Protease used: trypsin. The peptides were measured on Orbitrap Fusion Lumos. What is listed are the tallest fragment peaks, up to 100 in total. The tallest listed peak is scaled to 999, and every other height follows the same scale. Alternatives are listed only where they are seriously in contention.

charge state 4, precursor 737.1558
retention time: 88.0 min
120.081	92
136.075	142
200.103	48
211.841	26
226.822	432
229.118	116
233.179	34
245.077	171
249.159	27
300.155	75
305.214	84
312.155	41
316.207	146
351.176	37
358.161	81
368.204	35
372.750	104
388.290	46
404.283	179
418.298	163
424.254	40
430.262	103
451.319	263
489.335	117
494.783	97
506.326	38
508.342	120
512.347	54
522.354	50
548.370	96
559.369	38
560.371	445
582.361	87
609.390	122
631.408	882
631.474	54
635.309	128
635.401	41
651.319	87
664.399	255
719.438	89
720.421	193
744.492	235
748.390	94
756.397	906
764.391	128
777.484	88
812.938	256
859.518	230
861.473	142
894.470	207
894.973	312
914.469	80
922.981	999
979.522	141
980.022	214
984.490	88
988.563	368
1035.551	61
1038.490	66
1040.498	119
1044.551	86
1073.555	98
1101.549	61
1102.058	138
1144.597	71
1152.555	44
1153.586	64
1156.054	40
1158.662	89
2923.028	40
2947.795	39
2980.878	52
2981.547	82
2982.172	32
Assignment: (+304.21)-IAAALDELGYIPNRAPDILSNATSR
Estimated probability: 0.99
Modifications: a TMTpro tag on the N-terminus; Precursor mass error: -0.1 ppm; Explained intensity: 64%; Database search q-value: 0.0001; Neutral mass: 2944.594 Da
Ion assignments: 922.981 -> y17 2+, 756.397 -> y14 2+, 631.408 -> b4, 560.371 -> b3, 988.563 -> b7, 894.973 -> y16 2+ isotope, 812.938 -> y15 2+, 744.492 -> b5, 859.518 -> b6, 980.022 -> y18 2+ isotope, 894.470 -> y16 2+, 245.077 -> int(DE), 418.298 -> b1, 861.473 -> y8, 136.075 -> Imm-Y, 979.522 -> y18 2+, 1102.058 -> y20 2+ isotope, 635.309 -> y6, 489.335 -> b2, 229.118 -> int(LD), 1073.555 -> y10, 748.390 -> y7, 1158.662 -> b9, 651.319 -> int(PNRAPD), 305.214 -> tag ion, 358.161 -> int(LDE), 914.469 -> y17-NH3 2+, 300.155 -> int(ALD), 1144.597 -> y11, 1101.549 -> y20 2+, 368.204 -> int(PNR)